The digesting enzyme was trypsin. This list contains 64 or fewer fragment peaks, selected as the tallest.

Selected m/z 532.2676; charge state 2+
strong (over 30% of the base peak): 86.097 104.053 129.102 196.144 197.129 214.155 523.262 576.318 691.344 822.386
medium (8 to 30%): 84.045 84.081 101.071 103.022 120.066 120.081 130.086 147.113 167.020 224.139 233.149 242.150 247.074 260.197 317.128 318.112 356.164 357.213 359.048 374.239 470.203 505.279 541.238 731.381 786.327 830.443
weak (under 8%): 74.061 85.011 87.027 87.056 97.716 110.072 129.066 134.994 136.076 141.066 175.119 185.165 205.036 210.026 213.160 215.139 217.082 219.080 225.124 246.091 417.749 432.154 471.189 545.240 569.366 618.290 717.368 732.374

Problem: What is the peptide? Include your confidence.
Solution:
1) QLMDAMNLK | 0.99

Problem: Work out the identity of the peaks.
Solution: immonium Q-NH3 = 84.045; immonium K-NH3 = 84.081; immonium L/I = 86.097; immonium N = 87.056; a1 = 101.071; immonium M = 104.053; y1-H2O = 129.102; y1-NH3 = 130.086; y1 = 147.113; a2 = 214.155; int. MD-CO = 219.080; b2-H2O = 224.139; b2-NH3 = 225.124; b2 = 242.150; int. MN = 246.091; int. MD = 247.074; y2 = 260.197; int. AMN = 317.128; int. MDA = 318.112; b3-NH3 = 356.164; y3-NH3 = 357.213; y3 = 374.239; int. DAMN = 432.154; b4-H2O = 470.203; b4-NH3 = 471.189; y4 = 505.279; p-H2O²⁺ = 523.262; y5 = 576.318; y6 = 691.344; b7-H2O = 786.327; y7 = 822.386

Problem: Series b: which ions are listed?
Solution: b2.

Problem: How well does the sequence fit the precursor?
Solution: The calculated m/z equals 532.2674; accordingly, the error equals +0.4 ppm.